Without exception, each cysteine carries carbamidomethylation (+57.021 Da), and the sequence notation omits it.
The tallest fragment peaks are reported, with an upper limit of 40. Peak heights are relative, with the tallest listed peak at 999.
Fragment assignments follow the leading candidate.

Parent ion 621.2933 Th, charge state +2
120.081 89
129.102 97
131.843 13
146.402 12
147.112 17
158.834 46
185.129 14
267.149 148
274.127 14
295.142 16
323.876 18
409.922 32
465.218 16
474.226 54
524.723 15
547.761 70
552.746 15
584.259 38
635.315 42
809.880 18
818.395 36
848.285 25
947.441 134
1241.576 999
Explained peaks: {"y1 +K": 147.112, "y6": 818.395, "y7 +E": 947.441, "y7 2+": 474.226, "y8 2+ +F": 547.761, "b2 +FF": 295.142, "y1-H2O": 129.102, "y7-H2O 2+": 465.218, "a2": 267.149, "precursor": 1241.576, "Imm-F": 120.081}
Top candidate: FFEEEQERK 98%
PTMs: none | Molecular formula: C55H80N14O19 | Intensity explained: 85% | Bond coverage: 4 of 8 | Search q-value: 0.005 | Protein match: Trafficking kinesin-binding protein 1 (TRAK1, Q9UPV9) | Protein positions: 515-523 | Organism: Homo sapiens

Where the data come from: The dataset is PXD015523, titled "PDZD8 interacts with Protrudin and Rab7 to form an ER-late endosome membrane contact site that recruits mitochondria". Taxonomy: Homo sapiens. Recorded for this sample: strain: HCT116; material: cells; treatment: DSP crosslinking; extract: immunoprecipitation, on-bead tryptic digest. The protease here was trypsin. The instrument used was Q Exactive Plus. Fragments with a clear isotope pattern were recalculated as singly charged ions.